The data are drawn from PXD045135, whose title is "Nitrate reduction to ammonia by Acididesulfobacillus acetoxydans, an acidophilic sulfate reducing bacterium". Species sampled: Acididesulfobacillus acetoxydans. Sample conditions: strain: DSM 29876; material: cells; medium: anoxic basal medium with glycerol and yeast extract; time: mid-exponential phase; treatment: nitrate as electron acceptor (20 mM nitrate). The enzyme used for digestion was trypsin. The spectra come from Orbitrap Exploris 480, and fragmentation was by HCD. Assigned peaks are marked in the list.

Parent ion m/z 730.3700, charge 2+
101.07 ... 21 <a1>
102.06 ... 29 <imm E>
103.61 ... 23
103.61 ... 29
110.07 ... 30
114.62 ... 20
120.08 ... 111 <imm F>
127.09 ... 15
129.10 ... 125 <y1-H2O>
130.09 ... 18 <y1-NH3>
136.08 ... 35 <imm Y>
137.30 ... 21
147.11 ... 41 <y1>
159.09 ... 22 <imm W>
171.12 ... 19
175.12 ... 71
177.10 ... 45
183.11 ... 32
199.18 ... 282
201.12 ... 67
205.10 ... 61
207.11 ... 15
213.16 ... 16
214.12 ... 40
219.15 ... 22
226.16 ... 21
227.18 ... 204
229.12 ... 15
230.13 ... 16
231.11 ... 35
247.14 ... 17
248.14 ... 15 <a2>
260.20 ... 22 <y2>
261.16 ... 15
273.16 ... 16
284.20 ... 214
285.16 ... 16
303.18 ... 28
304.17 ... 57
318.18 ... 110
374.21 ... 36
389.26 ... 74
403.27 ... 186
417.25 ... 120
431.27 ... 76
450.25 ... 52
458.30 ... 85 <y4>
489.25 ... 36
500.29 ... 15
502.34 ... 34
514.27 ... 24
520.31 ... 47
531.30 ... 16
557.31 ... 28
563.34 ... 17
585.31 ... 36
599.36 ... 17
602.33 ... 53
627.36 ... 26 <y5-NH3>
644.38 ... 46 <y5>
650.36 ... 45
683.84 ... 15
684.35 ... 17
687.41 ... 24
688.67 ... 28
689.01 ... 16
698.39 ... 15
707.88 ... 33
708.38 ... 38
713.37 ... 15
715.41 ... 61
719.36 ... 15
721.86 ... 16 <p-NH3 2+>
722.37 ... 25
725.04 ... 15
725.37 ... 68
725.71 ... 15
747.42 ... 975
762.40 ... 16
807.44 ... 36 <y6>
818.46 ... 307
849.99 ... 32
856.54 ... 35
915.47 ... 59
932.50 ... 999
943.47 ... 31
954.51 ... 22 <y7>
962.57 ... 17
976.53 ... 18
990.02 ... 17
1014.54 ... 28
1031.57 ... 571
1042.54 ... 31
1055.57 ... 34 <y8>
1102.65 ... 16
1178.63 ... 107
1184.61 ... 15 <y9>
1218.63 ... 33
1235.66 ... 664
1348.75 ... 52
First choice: QFETFYWPTLK, probability 0.90
Precursor error: +4.9 ppm; Cleavages seen: 8 of 10; Protein match: Uroporphyrinogen decarboxylase (DEACI_1425, A0A8S0WF84); Location: 282-292; Neutral mass: 1458.725 Da